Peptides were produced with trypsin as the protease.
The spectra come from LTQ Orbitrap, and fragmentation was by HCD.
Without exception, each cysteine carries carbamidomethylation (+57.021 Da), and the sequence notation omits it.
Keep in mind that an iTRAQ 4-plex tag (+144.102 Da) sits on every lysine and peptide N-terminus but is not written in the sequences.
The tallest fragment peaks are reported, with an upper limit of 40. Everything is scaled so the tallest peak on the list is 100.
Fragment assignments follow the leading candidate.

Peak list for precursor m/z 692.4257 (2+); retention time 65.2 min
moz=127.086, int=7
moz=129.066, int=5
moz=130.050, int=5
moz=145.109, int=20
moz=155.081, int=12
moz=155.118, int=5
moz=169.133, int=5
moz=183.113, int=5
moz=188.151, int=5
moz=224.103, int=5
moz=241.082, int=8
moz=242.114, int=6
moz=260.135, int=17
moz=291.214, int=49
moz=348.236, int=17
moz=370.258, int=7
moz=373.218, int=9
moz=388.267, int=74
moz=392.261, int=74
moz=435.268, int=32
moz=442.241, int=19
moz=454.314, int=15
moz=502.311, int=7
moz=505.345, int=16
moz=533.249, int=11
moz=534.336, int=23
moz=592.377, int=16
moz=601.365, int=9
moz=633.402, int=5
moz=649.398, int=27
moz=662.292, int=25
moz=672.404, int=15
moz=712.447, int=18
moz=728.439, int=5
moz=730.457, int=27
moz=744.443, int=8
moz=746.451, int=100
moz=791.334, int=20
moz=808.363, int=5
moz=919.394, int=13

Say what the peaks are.
y1 +K 291.21 | y2 +P 388.27 | y3 +N 502.31 | y5 +PL 712.45 | b4 601.37 | b5 +A 672.40 | y2-H2O 370.26 | b3-H2O 454.31 | whole tag 145.11

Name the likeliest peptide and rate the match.
1) LLTEAPLNPK, firm

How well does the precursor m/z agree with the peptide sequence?
By calculation the m/z is 692.4261, which means an error of -0.6 ppm.

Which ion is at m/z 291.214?
m/z 291.214: y1, the last residue (K), charge 1+.